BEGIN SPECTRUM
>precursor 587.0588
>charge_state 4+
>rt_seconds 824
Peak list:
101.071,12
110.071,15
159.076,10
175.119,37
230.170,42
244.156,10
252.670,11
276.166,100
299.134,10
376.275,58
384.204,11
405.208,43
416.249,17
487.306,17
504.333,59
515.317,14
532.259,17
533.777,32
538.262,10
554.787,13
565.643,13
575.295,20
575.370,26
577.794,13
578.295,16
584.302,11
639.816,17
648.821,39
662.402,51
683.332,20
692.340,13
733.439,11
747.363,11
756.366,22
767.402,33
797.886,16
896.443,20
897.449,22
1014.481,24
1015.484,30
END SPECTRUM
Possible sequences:
  [TMT6plex]-LDQGHSAQTESQTASAQK[TMT6plex] (confident, 99%)
Formula: C91[13C]8H163N27[15N]2O36
Matched intensity: 54%
Source protein: Transcriptional regulator (DQK91_06235, A0A6P1ZJ36)
Position in protein: 82-99
Order not shown by the fragments: L1-Q8
Explained peaks: 376.28 is y1; 504.33 is y2; 252.67 is y2(2+); 575.37 is y3; 662.40 is y4; 733.44 is y5; 533.78 is b8(2+); 584.30 is b9(2+); 648.82 is b10(2+); 692.34 is b11(2+); 756.37 is b12(2+); 487.31 is y2-NH3; 244.16 is y2-NH3(2+); 575.30 is b9-H2O(2+); 639.82 is b10-H2O(2+); 683.33 is b11-H2O(2+); 747.36 is b12-H2O(2+); 797.89 is b13-H2O(2+); 159.08 is internal SA; 101.07 is imm Q; 110.07 is imm H; 230.17 is whole tag

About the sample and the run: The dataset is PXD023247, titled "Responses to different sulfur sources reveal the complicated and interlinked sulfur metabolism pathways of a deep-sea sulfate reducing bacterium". The sample analysed here came from Oceanidesulfovibrio marinus. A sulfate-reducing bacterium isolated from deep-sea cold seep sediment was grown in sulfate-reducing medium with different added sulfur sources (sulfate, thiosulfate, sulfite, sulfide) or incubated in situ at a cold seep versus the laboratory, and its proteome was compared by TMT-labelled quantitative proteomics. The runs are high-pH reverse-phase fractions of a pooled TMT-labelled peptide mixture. Recorded for this sample: run type: fraction series; strain: CS1; material: cells. Digestion enzyme: trypsin. Mass spectrometer Q Exactive Plus, fragmentation HCD.